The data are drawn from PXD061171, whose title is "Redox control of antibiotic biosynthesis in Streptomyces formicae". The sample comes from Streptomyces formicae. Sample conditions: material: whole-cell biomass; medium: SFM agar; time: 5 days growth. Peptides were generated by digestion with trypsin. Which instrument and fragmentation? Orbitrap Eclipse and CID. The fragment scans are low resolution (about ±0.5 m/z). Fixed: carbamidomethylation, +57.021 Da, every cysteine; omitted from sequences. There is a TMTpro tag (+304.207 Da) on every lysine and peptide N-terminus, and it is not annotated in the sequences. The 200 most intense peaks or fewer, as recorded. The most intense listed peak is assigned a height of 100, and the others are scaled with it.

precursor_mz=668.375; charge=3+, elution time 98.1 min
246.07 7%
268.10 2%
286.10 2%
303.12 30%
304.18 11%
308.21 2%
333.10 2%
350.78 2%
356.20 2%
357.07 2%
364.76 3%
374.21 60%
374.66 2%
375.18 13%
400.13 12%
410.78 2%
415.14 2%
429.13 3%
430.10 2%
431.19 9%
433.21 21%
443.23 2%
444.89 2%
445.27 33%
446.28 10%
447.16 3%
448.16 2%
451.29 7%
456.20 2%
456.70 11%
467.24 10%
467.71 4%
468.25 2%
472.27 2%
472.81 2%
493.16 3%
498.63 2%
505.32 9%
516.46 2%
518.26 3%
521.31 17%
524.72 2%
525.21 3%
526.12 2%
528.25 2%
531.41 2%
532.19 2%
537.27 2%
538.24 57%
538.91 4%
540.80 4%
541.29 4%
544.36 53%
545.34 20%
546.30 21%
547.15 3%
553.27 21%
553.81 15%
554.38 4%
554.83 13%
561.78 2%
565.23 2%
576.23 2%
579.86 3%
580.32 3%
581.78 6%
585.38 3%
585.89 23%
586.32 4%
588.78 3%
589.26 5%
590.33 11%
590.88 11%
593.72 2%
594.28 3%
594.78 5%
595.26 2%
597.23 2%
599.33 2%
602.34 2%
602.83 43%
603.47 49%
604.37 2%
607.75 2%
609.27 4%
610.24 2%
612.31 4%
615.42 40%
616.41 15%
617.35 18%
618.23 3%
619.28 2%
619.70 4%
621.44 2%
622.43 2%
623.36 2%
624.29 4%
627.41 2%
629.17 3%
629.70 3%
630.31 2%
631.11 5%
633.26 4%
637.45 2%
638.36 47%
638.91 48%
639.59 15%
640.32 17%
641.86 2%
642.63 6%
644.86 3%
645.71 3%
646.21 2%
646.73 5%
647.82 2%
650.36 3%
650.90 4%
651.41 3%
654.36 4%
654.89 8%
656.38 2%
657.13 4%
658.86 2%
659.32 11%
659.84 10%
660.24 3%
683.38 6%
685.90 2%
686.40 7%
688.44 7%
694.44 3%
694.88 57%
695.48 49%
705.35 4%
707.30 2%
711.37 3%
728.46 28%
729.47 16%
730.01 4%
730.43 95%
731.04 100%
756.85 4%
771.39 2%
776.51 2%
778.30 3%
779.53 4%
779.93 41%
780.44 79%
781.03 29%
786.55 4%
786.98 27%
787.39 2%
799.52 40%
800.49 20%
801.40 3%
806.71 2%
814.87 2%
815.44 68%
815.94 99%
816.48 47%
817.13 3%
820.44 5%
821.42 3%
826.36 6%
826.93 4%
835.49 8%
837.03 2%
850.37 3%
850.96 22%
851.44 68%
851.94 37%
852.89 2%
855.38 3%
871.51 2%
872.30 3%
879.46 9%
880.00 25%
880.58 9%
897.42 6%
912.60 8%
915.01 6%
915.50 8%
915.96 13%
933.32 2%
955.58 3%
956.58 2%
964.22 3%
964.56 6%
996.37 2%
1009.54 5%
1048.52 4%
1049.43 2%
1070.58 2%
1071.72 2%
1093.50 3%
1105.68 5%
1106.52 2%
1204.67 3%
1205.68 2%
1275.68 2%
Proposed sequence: TVAEDLDGVALAVAAGAR (90%)
Modifications: only the fixed ones
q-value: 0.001
Source protein: DNA-binding response regulator, LuxR family (KY5_4856, A0A291QEG1)
Location: 82-99
Organism: Streptomyces formicae
Specificity: one end was not made by the enzyme
Peaks accounted for: y3 303.12 | y4 374.21 | y9++ 400.13 | y5 445.27 | y5 13C 446.28 | b6++ 467.24 | b2 505.32 | y6 544.36 | y6 13C 545.34 | b8++ 553.27 | b9++ 602.83 | y7 615.42 | y7 13C 616.41 | b10++ 638.36 | b11++ 694.88 | y8 728.46 | y8 13C 729.47 | b12++ 730.43 | b13++ 779.93 | y9 or y17++ 799.52 | b14++ 815.94 | b5 820.44 | b5 13C 821.42 | b15++ 851.44 | b16++ 879.46 | y11 955.58 | y11 13C 956.58 | b7 1048.52 | b7 13C 1049.43 | y12 1070.58 | y12 13C 1071.72 | b8 1105.68 | b8 13C 1106.52 | b9 1204.67 | b9 13C 1205.68 | b10 1275.68